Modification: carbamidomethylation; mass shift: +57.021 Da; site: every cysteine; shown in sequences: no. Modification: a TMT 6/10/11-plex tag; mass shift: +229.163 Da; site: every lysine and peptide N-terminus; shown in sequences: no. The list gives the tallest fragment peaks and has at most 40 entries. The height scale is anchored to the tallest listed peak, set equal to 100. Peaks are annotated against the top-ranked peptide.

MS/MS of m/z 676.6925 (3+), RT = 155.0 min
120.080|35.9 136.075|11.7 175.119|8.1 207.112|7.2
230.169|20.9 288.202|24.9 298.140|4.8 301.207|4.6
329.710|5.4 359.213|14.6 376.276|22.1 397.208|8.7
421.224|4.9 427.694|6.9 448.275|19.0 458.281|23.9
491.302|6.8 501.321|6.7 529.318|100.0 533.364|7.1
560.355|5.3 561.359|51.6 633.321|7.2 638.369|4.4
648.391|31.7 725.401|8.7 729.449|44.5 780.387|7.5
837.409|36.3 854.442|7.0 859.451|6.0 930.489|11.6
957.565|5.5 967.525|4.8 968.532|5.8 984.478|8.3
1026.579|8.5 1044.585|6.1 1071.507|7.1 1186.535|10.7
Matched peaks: [(175.119, "y1"), (288.202, "y2"), (633.321, "y5"), (780.387, "y6"), (837.409, "y7"), (984.478, "y8"), (1071.507, "y9"), (1186.535, "y10"), (301.207, "b1"), (448.275, "b2"), (561.359, "b3"), (729.449, "b5"), (957.565, "b7"), (1044.585, "b8"), (1026.579, "b8-H2O"), (533.364, "a3"), (397.208, "int(PAID)"), (120.080, "imm(F)"), (230.169, "intact tag")]
Best candidate: AFIPAIDSFGFETDLR 99%
Molecular formula: C92[13C]4H143N20[15N]O27; Calculated mass: 2027.0567 Da; Explained intensity: 52%; Bonds covered: 12 of 15; Protein match: 116 kDa U5 small nuclear ribonucleoprotein component (EFTUD2, A0ABI7WSW4); Protein positions: 882-897; Taxon: Felis catus; Order not fixed by the main ion series: P4-A5, E12-D14

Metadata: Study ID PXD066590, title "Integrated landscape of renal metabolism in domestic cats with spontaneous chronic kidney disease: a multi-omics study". Organism(s): Felis catus. Conditions of this sample: material: kidney medulla. Peptides were produced with trypsin as the protease. Acquired on Orbitrap Fusion Lumos.